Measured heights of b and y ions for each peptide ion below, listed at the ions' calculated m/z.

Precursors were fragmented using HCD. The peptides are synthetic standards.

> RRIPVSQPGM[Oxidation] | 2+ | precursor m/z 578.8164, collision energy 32
<peaks>
166.0532, 19 [y1]
223.0747, 16 [y2]
311.7110, 3 [b5^2+]
313.2095, 8 [b2]
320.1275, 100 [y3]
355.2270, 6 [b6^2+]
419.2563, 55 [b7^2+]
426.2935, 12 [b3]
448.1860, 4 [y4]
467.7827, 13 [b8^2+]
496.2934, 35 [b9^2+]
535.2181, 1 [y5]
622.4147, 5 [b5]
709.4468, 4 [b6]
731.3392, 9 [y7]
837.5054, 33 [b7]
844.4233, 3 [y8]
991.5796, 2 [b9]
1000.5244, 2 [y9]
</peaks>

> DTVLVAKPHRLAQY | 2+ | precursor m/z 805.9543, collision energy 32
<peaks>
182.0812, 1 [y1]
217.0819, 13 [b2]
310.1397, 1 [y2]
316.1503, 47 [b3]
429.2344, 45 [b4]
442.7405, 3 [y7^2+]
506.7880, 5 [y8^2+]
528.3028, 11 [b5]
542.3065, 4 [y9^2+]
559.3275, 2 [b10^2+]
591.8408, 6 [y10^2+]
599.3399, 2 [b6]
615.8695, 2 [b11^2+]
648.3828, 8 [y11^2+]
650.3621, 6 [y5]
651.3881, 4 [b12^2+]
697.9170, 3 [y12^2+]
715.4174, 5 [b13^2+]
748.4408, 3 [y13^2+]
787.4210, 5 [y6]
884.4737, 100 [y7]
1012.5687, 23 [y8]
1083.6058, 46 [y9]
1182.6742, 24 [y10]
1295.7583, 8 [y11]
</peaks>

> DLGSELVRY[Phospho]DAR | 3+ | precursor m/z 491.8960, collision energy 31
<peaks>
175.1190, 4 [y1]
229.1183, 6 [b2]
246.1561, 35 [y2]
430.1947, 1 [y6^2+]
486.7368, 5 [y7^2+]
551.2581, 2 [y8^2+]
594.7740, 9 [y9^2+]
623.2848, 100 [y10^2+]
679.8268, 1 [y11^2+]
</peaks>